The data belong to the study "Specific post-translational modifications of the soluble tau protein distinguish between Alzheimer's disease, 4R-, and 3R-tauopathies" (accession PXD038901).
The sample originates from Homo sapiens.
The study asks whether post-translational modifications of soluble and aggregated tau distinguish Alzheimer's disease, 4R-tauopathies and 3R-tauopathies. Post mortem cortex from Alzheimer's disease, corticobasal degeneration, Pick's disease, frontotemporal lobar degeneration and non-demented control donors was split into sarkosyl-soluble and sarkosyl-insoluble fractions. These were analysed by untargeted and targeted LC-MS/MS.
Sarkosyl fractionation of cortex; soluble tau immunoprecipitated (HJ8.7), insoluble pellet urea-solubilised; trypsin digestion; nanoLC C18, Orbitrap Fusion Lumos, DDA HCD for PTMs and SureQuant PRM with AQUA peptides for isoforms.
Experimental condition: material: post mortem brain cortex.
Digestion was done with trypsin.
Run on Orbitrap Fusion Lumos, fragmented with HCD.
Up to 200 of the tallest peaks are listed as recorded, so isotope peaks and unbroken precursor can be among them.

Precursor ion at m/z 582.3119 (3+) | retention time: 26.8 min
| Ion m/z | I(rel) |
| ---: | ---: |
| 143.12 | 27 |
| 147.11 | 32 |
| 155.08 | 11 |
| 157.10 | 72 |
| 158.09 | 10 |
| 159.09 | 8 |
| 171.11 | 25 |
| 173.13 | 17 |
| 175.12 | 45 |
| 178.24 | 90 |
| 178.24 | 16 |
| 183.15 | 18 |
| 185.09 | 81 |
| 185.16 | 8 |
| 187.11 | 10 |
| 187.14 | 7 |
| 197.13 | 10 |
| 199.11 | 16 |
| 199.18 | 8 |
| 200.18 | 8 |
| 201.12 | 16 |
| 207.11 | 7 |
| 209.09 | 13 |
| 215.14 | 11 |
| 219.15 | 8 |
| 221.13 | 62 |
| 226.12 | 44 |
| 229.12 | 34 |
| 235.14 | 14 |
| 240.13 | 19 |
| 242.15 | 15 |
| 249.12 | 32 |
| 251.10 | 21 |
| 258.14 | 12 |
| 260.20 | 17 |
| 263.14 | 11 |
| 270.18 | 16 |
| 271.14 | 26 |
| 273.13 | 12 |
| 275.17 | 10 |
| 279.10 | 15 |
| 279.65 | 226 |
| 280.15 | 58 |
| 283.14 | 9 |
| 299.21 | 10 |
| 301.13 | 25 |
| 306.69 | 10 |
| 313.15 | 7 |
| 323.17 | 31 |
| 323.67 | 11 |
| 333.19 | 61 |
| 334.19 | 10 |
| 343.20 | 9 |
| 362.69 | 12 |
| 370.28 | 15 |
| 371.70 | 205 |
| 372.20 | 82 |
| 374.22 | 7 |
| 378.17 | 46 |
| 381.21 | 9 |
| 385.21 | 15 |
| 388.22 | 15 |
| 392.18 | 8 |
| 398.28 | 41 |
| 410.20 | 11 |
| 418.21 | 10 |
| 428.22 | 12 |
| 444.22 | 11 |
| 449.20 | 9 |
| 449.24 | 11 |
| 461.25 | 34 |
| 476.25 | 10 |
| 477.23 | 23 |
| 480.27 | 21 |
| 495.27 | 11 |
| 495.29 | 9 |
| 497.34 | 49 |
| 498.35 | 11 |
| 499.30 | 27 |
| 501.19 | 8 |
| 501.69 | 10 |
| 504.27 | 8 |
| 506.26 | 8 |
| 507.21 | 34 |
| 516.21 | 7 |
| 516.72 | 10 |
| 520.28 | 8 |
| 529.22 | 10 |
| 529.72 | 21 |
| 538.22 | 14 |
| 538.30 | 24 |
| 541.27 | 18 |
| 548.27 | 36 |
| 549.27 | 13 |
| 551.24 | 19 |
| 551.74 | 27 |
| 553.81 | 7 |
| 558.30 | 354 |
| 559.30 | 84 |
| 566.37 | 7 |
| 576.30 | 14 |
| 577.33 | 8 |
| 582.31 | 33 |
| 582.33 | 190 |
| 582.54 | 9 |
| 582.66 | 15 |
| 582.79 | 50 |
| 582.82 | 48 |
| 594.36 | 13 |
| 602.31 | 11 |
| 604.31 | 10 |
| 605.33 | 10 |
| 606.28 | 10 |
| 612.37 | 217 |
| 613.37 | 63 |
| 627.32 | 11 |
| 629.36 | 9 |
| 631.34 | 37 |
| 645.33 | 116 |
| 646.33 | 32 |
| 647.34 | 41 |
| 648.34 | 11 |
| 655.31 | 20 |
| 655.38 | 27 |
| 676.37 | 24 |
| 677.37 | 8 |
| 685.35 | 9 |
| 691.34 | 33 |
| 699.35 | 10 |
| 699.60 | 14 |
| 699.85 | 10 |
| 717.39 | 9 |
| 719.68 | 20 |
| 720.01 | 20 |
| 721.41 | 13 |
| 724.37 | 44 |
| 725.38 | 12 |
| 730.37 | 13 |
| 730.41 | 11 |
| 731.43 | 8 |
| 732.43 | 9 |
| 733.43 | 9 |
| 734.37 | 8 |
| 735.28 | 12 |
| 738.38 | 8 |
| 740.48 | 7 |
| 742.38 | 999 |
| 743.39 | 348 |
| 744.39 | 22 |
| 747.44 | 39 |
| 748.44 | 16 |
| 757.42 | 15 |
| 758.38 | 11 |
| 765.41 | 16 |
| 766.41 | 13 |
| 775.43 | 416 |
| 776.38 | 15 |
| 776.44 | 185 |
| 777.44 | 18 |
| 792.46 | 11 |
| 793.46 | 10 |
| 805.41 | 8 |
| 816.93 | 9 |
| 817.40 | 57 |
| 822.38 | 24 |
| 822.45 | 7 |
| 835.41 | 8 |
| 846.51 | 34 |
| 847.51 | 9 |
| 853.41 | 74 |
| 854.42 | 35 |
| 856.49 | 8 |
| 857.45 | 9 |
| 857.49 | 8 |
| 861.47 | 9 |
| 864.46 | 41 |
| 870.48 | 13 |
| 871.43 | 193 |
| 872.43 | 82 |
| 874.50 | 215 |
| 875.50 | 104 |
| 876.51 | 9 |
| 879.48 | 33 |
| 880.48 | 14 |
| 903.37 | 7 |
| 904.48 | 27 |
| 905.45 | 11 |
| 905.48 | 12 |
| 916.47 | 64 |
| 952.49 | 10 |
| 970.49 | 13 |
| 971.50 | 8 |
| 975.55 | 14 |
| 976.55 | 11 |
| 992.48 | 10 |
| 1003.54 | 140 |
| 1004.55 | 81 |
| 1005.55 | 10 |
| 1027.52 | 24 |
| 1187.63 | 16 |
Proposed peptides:
* KVAVVDYVEPSPQGTR | near certain
PTMs: none
Theoretical neutral mass: 1743.9155 Da
Precursor mass error: -1.0 ppm
Organism: Homo sapiens
Measured neutral mass: 1743.914 Da
Residues whose order the peaks leave open: K1-A3, G14-T15
Peak annotations: 742.38: y7 | 775.43: b7 | 558.30: y5 | 743.39: y7 isotope | 279.65: y5++ | 612.37: b6 | 874.50: b8 | 371.70: y7++ | 871.43: y8 | 776.44: b7 isotope | 1003.54: b9 | 645.33: y6 | 875.50: b8 isotope | 559.30: y5 isotope | 372.20: y7++ isotope | 872.43: y8 isotope | 1004.55: b9 isotope | 185.09: internal PS | 853.41: y8-H2O | 157.10: internal PS-CO | 613.37: b6 isotope | 333.19: y3 | 280.15: y5++ isotope | 497.34: b5 | 378.17: internal VDY | 175.12: y1 | 724.37: y7-H2O | 226.12: internal PQ | 398.28: b4 | 747.44: a7 | 854.42: y8-H2O isotope | 461.25: y4 | 846.51: a8 | 229.12: internal VE | 507.21: internal DYVE | 582.31: p+++ | 646.33: y6 isotope | 323.17: y6++ | 143.12: internal VA-CO | 271.14: y5-NH3++ | 171.11: internal VA | 477.23: y9-NH3++ | 744.39: y7 2nd isotope | 251.10: internal DY-CO | 777.44: b7 2nd isotope | 541.27: y5-NH3 | 201.12: internal VE-CO | 748.44: a7 isotope | 270.18: internal VAV | 1187.63: b11 | 388.22: b7++ | 279.10: internal DY | 757.42: b7-H2O | 385.21: internal AVVD | 370.28: a4 | 235.14: internal YV-CO | 975.55: a9 | 970.49: y9 | 594.36: b6-H2O | 362.69: y7-H2O++ | 725.38: y7-H2O isotope | 323.67: y6++ isotope | 444.22: y4-NH3 | 263.14: internal YV | 976.55: a9 isotope | 410.20: internal PSPQ | 627.32: y6-H2O | 498.35: b5 isotope | 158.09: y1-NH3 | 952.49: y9-H2O | 1005.55: b9 2nd isotope | 306.69: b6++ | 299.21: b3 | 334.19: y3 isotope | 876.51: b8 2nd isotope | 847.51: a8 isotope | 392.18: internal YVE | 971.50: y9 isotope | 857.49: b8-H2O isotope | 856.49: b8-H2O | 200.18: a2 | 313.15: internal SPQ